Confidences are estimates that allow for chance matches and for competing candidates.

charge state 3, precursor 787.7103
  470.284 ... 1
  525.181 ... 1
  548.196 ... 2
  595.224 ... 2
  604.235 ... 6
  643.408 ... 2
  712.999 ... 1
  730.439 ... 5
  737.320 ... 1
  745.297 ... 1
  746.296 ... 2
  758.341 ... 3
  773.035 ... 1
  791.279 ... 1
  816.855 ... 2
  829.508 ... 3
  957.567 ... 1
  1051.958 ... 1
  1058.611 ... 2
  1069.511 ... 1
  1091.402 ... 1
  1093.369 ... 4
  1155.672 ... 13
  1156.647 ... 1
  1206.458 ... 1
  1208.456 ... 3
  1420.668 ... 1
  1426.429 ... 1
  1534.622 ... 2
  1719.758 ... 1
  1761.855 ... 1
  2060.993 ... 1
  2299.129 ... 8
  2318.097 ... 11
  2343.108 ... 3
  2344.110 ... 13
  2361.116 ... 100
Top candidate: TQAEAVHTSDIPTQVSLQAAIK and an iron(III) ion in place of three protons (+52.911 Da), position not fixed by the fragments
Chance of being right: 0.40
Other candidates: other (0.60)
Precursor neutral mass: 2360.109 Da
Matched peaks:
- 470.284: y9-H2O²⁺
- 595.224: b11-NH3²⁺
- 643.408: y6
- 730.439: y7
- 829.508: y8
- 957.567: y9
- 1058.611: y10
- 1093.369: b10
- 1155.672: y11
- 1206.458: b11
- 1761.855: y16
- 2060.993: y19
- 2361.116: prec

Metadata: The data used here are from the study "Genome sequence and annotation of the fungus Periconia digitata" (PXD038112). Organism of origin: Periconia digitata. Experimental condition: strain: Y3 (CNCM I-4278); material: mycelium. Protein cleavage by trypsin. Measured on timsTOF Pro.